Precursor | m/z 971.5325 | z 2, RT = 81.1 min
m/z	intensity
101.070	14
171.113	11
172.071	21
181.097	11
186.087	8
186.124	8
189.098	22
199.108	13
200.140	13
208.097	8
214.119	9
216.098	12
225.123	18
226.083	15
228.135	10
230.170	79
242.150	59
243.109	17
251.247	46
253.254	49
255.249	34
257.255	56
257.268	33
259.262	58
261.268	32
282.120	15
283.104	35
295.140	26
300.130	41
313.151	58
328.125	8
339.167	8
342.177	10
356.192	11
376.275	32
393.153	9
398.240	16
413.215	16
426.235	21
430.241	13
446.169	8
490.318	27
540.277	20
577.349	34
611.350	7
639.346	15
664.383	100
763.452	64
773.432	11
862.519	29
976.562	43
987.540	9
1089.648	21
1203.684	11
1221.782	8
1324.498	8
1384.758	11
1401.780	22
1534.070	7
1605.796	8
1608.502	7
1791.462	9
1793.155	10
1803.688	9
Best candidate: IQNGQPTNINVVSSNK(tmt), probability 99%
Molecular formula: C79[13C]4H141N24[15N]O28
Error: +1.1 ppm
Bonds covered: 13 of 15
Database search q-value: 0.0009
Measured neutral mass: 1941.050 Da
Fragment matches: 376.275 -> y1 | 490.318 -> y2 | 577.349 -> y3 | 664.383 -> y4 | 763.452 -> y5 | 862.519 -> y6 | 976.562 -> y7 | 1089.648 -> y8 | 1203.684 -> y9 | 1401.780 -> y11 | 242.150 -> b2 | 356.192 -> b3 | 413.215 -> b4 | 1384.758 -> y11-NH3 | 225.123 -> b2-NH3 | 339.167 -> b3-NH3 | 295.140 -> internal PTN-H2O | 300.130 -> internal QNG | 313.151 -> internal PTN | 342.177 -> internal NIN | 426.235 -> internal PTNI | 540.277 -> internal PTNIN | 639.346 -> internal PTNINV | 101.070 -> immonium Q | 230.170 -> intact tag

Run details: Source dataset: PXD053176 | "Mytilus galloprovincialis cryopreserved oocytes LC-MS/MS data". In terms of species, the sample is from Mytilus galloprovincialis. The sample: material: oocytes; multiplexed conditions: seawater control, DMSO 1.5 M, ethylene glycol 1.5 M, each cryoprotectant with flash freezing or monitored slow freezing; fraction: 4. Digestion: trypsin. Acquisition instrument: LTQ Orbitrap Elite.